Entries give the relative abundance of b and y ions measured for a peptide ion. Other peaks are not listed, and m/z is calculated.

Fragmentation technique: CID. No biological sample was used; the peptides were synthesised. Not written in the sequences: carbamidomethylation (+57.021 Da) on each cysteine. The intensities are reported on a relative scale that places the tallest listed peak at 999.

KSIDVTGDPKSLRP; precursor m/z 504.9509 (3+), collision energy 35
m/z 165.113 intensité 1 [b3++]
m/z 193.132 intensité 1 [y3++]
m/z 216.134 intensité 3 [b2+]
m/z 236.648 intensité 1 [y4++]
m/z 272.160 intensité 3 [b5++]
m/z 272.172 intensité 3 [y2+]
m/z 300.695 intensité 23 [y5++]
m/z 322.684 intensité 3 [b6++]
m/z 329.218 intensité 1 [b3+]
m/z 349.221 intensité 999 [y6++]
m/z 351.195 intensité 2 [b7++]
m/z 385.256 intensité 15 [y3+]
m/z 406.735 intensité 3 [y7++]
m/z 408.709 intensité 4 [b8++]
m/z 435.246 intensité 3 [y8++]
m/z 444.245 intensité 13 [b4+]
m/z 457.235 intensité 6 [b9++]
m/z 472.288 intensité 155 [y4+]
m/z 485.769 intensité 19 [y9++]
m/z 521.282 intensité 1 [b10++]
m/z 535.304 intensité 52 [y10++]
m/z 543.314 intensité 8 [b5+]
m/z 564.798 intensité 3 [b11++]
m/z 592.817 intensité 28 [y11++]
m/z 600.383 intensité 54 [y5+]
m/z 621.340 intensité 4 [b12++]
m/z 644.361 intensité 6 [b6+]
m/z 649.359 intensité 46 [y12++]
m/z 692.875 intensité 138 [y13++]
m/z 697.436 intensité 32 [y6+]
m/z 699.391 intensité 28 [b13++]
m/z 701.383 intensité 7 [b7+]
m/z 812.462 intensité 3 [y7+]
m/z 816.410 intensité 375 [b8+]
m/z 869.484 intensité 3 [y8+]
m/z 913.463 intensité 1 [b9+]
m/z 970.532 intensité 3 [y9+]
m/z 1069.600 intensité 1 [y10+]
m/z 1184.627 intensité 1 [y11+]

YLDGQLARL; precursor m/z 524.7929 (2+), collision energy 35
m/z 277.155 intensité 271 [b2+]
m/z 288.203 intensité 136 [y2+]
m/z 359.240 intensité 171 [y3+]
m/z 386.719 intensité 7 [y7++]
m/z 392.182 intensité 123 [b3+]
m/z 443.261 intensité 22 [y8++]
m/z 449.203 intensité 20 [b4+]
m/z 459.246 intensité 308 [b8++]
m/z 472.324 intensité 200 [y4+]
m/z 577.262 intensité 61 [b5+]
m/z 600.383 intensité 59 [y5+]
m/z 657.404 intensité 202 [y6+]
m/z 690.346 intensité 59 [b6+]
m/z 761.383 intensité 55 [b7+]
m/z 772.431 intensité 999 [y7+]
m/z 885.515 intensité 34 [y8+]
m/z 917.484 intensité 21 [b8+]

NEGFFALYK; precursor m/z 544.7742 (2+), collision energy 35
m/z 244.093 intensité 277 [b2+]
m/z 247.652 intensité 8 [y4++]
m/z 301.114 intensité 91 [b3+]
m/z 310.176 intensité 206 [y2+]
m/z 321.186 intensité 1 [y5++]
m/z 394.721 intensité 5 [y6++]
m/z 423.231 intensité 97 [y7++]
m/z 423.260 intensité 97 [y3+]
m/z 448.183 intensité 147 [b4+]
m/z 487.753 intensité 52 [y8++]
m/z 494.297 intensité 120 [y4+]
m/z 595.251 intensité 44 [b5+]
m/z 641.366 intensité 350 [y5+]
m/z 666.288 intensité 29 [b6+]
m/z 779.372 intensité 82 [b7+]
m/z 788.434 intensité 104 [y6+]
m/z 845.456 intensité 999 [y7+]
m/z 942.436 intensité 25 [b8+]
m/z 974.498 intensité 10 [y8+]

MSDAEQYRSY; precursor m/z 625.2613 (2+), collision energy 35
m/z 182.081 intensité 66 [y1+]
m/z 219.080 intensité 113 [b2+]
m/z 269.113 intensité 558 [y2+]
m/z 334.107 intensité 264 [b3+]
m/z 405.144 intensité 236 [b4+]
m/z 423.193 intensité 18 [y6++]
m/z 425.214 intensité 962 [y3+]
m/z 491.208 intensité 214 [b8++]
m/z 516.225 intensité 381 [y8++]
m/z 534.186 intensité 999 [b5+]
m/z 534.724 intensité 999 [b9++]
m/z 559.741 intensité 87 [y9++]
m/z 588.278 intensité 976 [y4+]
m/z 662.245 intensité 304 [b6+]
m/z 716.336 intensité 852 [y5+]
m/z 825.308 intensité 312 [b7+]
m/z 845.379 intensité 713 [y6+]
m/z 916.416 intensité 313 [y7+]
m/z 981.409 intensité 810 [b8+]
m/z 1031.443 intensité 530 [y8+]
m/z 1068.442 intensité 124 [b9+]
m/z 1118.475 intensité 230 [y9+]

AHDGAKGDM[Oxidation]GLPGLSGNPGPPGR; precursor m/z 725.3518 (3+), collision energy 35
m/z 209.103 intensité 17 [b2+]
m/z 213.627 intensité 4 [y4++]
m/z 232.140 intensité 3 [y2+]
m/z 242.137 intensité 2 [y5++]
m/z 290.646 intensité 22 [b6++]
m/z 290.664 intensité 22 [y6++]
m/z 319.156 intensité 2 [b7++]
m/z 324.130 intensité 19 [b3+]
m/z 329.193 intensité 10 [y3+]
m/z 347.685 intensité 6 [y7++]
m/z 376.196 intensité 2 [y8++]
m/z 381.152 intensité 4 [b4+]
m/z 426.246 intensité 125 [y4+]
m/z 450.187 intensité 12 [b9++]
m/z 452.189 intensité 45 [b5+]
m/z 476.254 intensité 11 [y10++]
m/z 478.698 intensité 23 [b10++]
m/z 483.267 intensité 40 [y5+]
m/z 535.240 intensité 260 [b11++]
m/z 553.291 intensité 999 [y12++]
m/z 580.284 intensité 385 [b6+]
m/z 580.320 intensité 385 [y6+]
m/z 583.767 intensité 49 [b12++]
m/z 609.833 intensité 29 [y13++]
m/z 612.277 intensité 72 [b13++]
m/z 637.305 intensité 33 [b7+]
m/z 638.344 intensité 39 [y14++]
m/z 668.819 intensité 178 [b14++]
m/z 694.363 intensité 70 [y7+]
m/z 712.335 intensité 174 [b15++]
m/z 740.846 intensité 37 [b16++]
m/z 751.385 intensité 153 [y8+]
m/z 752.332 intensité 75 [b8+]
m/z 769.375 intensité 6 [y16++]
m/z 797.868 intensité 456 [b17++]
m/z 797.886 intensité 456 [y17++]
m/z 838.417 intensité 240 [y9+]
m/z 846.394 intensité 38 [b18++]
m/z 874.905 intensité 189 [b19++]
m/z 897.452 intensité 11 [y19++]
m/z 899.368 intensité 17 [b9+]
m/z 923.431 intensité 14 [b20++]
m/z 925.963 intensité 69 [y20++]
m/z 951.501 intensité 60 [y10+]
m/z 956.389 intensité 15 [b10+]
m/z 971.957 intensité 15 [b21++]
m/z 983.476 intensité 123 [y21++]
m/z 1008.522 intensité 56 [y11+]
m/z 1069.473 intensité 437 [b11+]
m/z 1105.575 intensité 414 [y12+]
m/z 1166.526 intensité 2 [b12+]
m/z 1218.659 intensité 2 [y13+]
m/z 1223.547 intensité 9 [b13+]
m/z 1275.680 intensité 4 [y14+]
m/z 1336.631 intensité 5 [b14+]
m/z 1422.716 intensité 4 [y15+]
m/z 1423.663 intensité 5 [b15+]
m/z 1480.685 intensité 4 [b16+]
m/z 1594.728 intensité 9 [b17+]
m/z 1594.764 intensité 9 [y17+]

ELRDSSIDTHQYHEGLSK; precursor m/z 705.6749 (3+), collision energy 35
m/z 234.145 intensité 46 [y2+]
m/z 243.134 intensité 7 [b2+]
m/z 257.635 intensité 16 [b4++]
m/z 267.150 intensité 6 [y5++]
m/z 301.151 intensité 2 [b5++]
m/z 335.680 intensité 10 [y6++]
m/z 347.229 intensité 29 [y3+]
m/z 399.235 intensité 25 [b3+]
m/z 401.209 intensité 12 [b7++]
m/z 404.250 intensité 123 [y4+]
m/z 417.211 intensité 17 [y7++]
m/z 458.722 intensité 8 [b8++]
m/z 481.241 intensité 28 [y8++]
m/z 509.246 intensité 12 [b9++]
m/z 514.262 intensité 67 [b4+]
m/z 533.293 intensité 65 [y5+]
m/z 577.775 intensité 96 [b10++]
m/z 600.294 intensité 999 [y10++]
m/z 601.294 intensité 170 [b5+]
m/z 641.805 intensité 137 [b11++]
m/z 657.807 intensité 87 [y11++]
m/z 670.352 intensité 191 [y6+]
m/z 688.326 intensité 424 [b6+]
m/z 723.336 intensité 35 [b12++]
m/z 757.865 intensité 9 [y13++]
m/z 791.866 intensité 90 [b13++]
m/z 801.381 intensité 82 [y14++]
m/z 801.410 intensité 82 [b7+]
m/z 833.415 intensité 169 [y7+]
m/z 856.387 intensité 98 [b14++]
m/z 858.895 intensité 37 [y15++]
m/z 884.898 intensité 66 [b15++]
m/z 916.437 intensité 703 [b8+]
m/z 941.440 intensité 126 [b16++]
m/z 961.474 intensité 227 [y8+]
m/z 984.956 intensité 71 [b17++]
m/z 1017.485 intensité 89 [b9+]
m/z 1098.533 intensité 22 [y9+]
m/z 1154.544 intensité 39 [b10+]
m/z 1199.580 intensité 4 [y10+]
m/z 1282.602 intensité 8 [b11+]
m/z 1427.691 intensité 5 [y12+]
m/z 1445.666 intensité 7 [b12+]

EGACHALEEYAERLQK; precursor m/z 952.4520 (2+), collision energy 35
m/z 275.171 intensité 6 [y2+]
m/z 388.255 intensité 40 [y3+]
m/z 418.139 intensité 13 [b4+]
m/z 434.685 intensité 7 [b8++]
m/z 499.206 intensité 3 [b9++]
m/z 544.357 intensité 218 [y4+]
m/z 555.198 intensité 109 [b5+]
m/z 583.296 intensité 3 [y9++]
m/z 616.256 intensité 49 [b11++]
m/z 626.235 intensité 174 [b6+]
m/z 639.838 intensité 2 [y10++]
m/z 673.399 intensité 129 [y5+]
m/z 675.357 intensité 31 [y11++]
m/z 739.319 intensité 183 [b7+]
m/z 744.436 intensité 480 [y6+]
m/z 758.828 intensité 99 [b13++]
m/z 815.370 intensité 234 [b14++]
m/z 823.901 intensité 296 [y13++]
m/z 859.420 intensité 141 [y14++]
m/z 868.362 intensité 227 [b8+]
m/z 879.399 intensité 674 [b15++]
m/z 887.931 intensité 999 [y15++]
m/z 907.500 intensité 405 [y7+]
m/z 997.404 intensité 189 [b9+]
m/z 1036.542 intensité 379 [y8+]
m/z 1160.468 intensité 121 [b10+]
m/z 1165.585 intensité 367 [y9+]
m/z 1231.505 intensité 115 [b11+]
m/z 1278.669 intensité 421 [y10+]
m/z 1349.706 intensité 361 [y11+]
m/z 1360.547 intensité 171 [b12+]
m/z 1486.765 intensité 82 [y12+]
m/z 1516.649 intensité 58 [b13+]
m/z 1629.733 intensité 89 [b14+]
m/z 1646.796 intensité 5 [y13+]
m/z 1757.791 intensité 11 [b15+]

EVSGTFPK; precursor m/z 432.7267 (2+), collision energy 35
m/z 147.113 intensité 23 [y1+]
m/z 229.118 intensité 67 [b2+]
m/z 244.166 intensité 256 [y2+]
m/z 316.150 intensité 9 [b3+]
m/z 318.671 intensité 433 [y6++]
m/z 368.205 intensité 3 [y7++]
m/z 373.172 intensité 2 [b4+]
m/z 391.234 intensité 999 [y3+]
m/z 474.219 intensité 6 [b5+]
m/z 492.282 intensité 65 [y4+]
m/z 549.303 intensité 279 [y5+]
m/z 621.288 intensité 6 [b6+]
m/z 636.335 intensité 413 [y6+]
m/z 735.404 intensité 1 [y7+]

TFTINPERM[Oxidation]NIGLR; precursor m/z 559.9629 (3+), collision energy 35
m/z 173.116 intensité 5 [y3++]
m/z 175.119 intensité 14 [y1+]
m/z 249.123 intensité 84 [b2+]
m/z 288.203 intensité 6 [y2+]
m/z 345.224 intensité 51 [y3+]
m/z 350.171 intensité 19 [b3+]
m/z 360.197 intensité 7 [y6++]
m/z 438.248 intensité 25 [y7++]
m/z 458.309 intensité 12 [y4+]
m/z 463.255 intensité 11 [b4+]
m/z 480.251 intensité 24 [b8++]
m/z 502.769 intensité 26 [y8++]
m/z 551.295 intensité 225 [y9++]
m/z 553.769 intensité 633 [b9++]
m/z 572.352 intensité 18 [y5+]
m/z 577.298 intensité 12 [b5+]
m/z 608.317 intensité 202 [y10++]
m/z 610.790 intensité 9 [b10++]
m/z 664.859 intensité 81 [y11++]
m/z 667.332 intensité 51 [b11++]
m/z 674.351 intensité 16 [b6+]
m/z 695.843 intensité 15 [b12++]
m/z 715.383 intensité 999 [y12++]
m/z 719.387 intensité 11 [y6+]
m/z 752.385 intensité 11 [b13++]
m/z 788.917 intensité 24 [y13++]
m/z 803.393 intensité 4 [b7+]
m/z 875.488 intensité 7 [y7+]
m/z 959.495 intensité 3 [b8+]
m/z 1004.531 intensité 5 [y8+]
m/z 1106.530 intensité 1 [b9+]
m/z 1220.573 intensité 1 [b10+]

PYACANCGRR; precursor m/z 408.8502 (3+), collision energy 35
m/z 166.114 intensité 5 [y2++]
m/z 175.119 intensité 58 [y1+]
m/z 194.624 intensité 12 [y3++]
m/z 261.123 intensité 196 [b2+]
m/z 274.640 intensité 316 [y4++]
m/z 332.160 intensité 80 [b3+]
m/z 367.180 intensité 28 [y6++]
m/z 388.242 intensité 67 [y3+]
m/z 447.195 intensité 51 [y7++]
m/z 482.714 intensité 735 [y8++]
m/z 492.191 intensité 169 [b4+]
m/z 525.716 intensité 28 [b9++]
m/z 548.272 intensité 52 [y4+]
m/z 563.228 intensité 121 [b5+]
m/z 564.245 intensité 999 [y9++]
m/z 662.315 intensité 5 [y5+]
m/z 677.271 intensité 49 [b6+]
m/z 837.302 intensité 1 [b7+]
m/z 893.383 intensité 1 [y7+]

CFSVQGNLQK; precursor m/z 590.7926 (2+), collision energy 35
m/z 275.171 intensité 42 [y2+]
m/z 280.164 intensité 395 [y5++]
m/z 308.106 intensité 349 [b2+]
m/z 344.193 intensité 5 [y6++]
m/z 388.255 intensité 71 [y3+]
m/z 393.727 intensité 4 [y7++]
m/z 395.138 intensité 197 [b3+]
m/z 437.243 intensité 6 [y8++]
m/z 494.207 intensité 51 [b4+]
m/z 502.298 intensité 75 [y4+]
m/z 510.777 intensité 29 [y9++]
m/z 559.320 intensité 573 [y5+]
m/z 622.265 intensité 121 [b5+]
m/z 679.287 intensité 20 [b6+]
m/z 687.378 intensité 575 [y6+]
m/z 786.447 intensité 255 [y7+]
m/z 793.330 intensité 27 [b7+]
m/z 873.479 intensité 999 [y8+]
m/z 906.414 intensité 58 [b8+]
m/z 1020.547 intensité 20 [y9+]
m/z 1034.472 intensité 104 [b9+]